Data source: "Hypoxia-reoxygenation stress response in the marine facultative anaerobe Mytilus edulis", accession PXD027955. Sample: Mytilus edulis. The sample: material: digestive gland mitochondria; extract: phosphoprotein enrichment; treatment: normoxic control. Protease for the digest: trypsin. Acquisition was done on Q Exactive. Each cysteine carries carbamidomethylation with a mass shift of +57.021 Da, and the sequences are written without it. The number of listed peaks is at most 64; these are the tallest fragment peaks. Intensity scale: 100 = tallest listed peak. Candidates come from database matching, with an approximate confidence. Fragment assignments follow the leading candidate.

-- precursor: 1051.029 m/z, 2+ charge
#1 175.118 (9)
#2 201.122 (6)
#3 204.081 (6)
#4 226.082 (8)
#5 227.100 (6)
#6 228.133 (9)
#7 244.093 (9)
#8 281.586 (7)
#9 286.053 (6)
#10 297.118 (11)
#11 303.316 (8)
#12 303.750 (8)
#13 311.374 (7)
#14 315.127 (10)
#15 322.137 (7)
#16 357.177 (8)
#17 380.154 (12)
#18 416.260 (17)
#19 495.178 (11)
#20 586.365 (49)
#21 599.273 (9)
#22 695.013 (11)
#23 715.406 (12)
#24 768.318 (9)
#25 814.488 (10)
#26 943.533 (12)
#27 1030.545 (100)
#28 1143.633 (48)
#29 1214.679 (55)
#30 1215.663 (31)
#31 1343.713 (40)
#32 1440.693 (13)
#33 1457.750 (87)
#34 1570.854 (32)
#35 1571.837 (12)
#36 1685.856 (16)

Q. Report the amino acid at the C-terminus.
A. R = arginine.

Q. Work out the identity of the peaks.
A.
y1 175.118
y3 416.260
y5 586.365
y6 715.406
y7 814.488
y8 943.533
y9 1030.545
y10 1143.633
y11 1214.679
y12 1343.713
y13 1457.750
y14 1570.854
y15 1685.856
b2 244.093
b3 315.127
b2-H2O 226.082
b3-H2O 297.118
int. IS 201.122
int. IN 228.133
int. INE 357.177

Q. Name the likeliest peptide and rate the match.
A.
1) ENATDINEAISEVEGILQR | 99%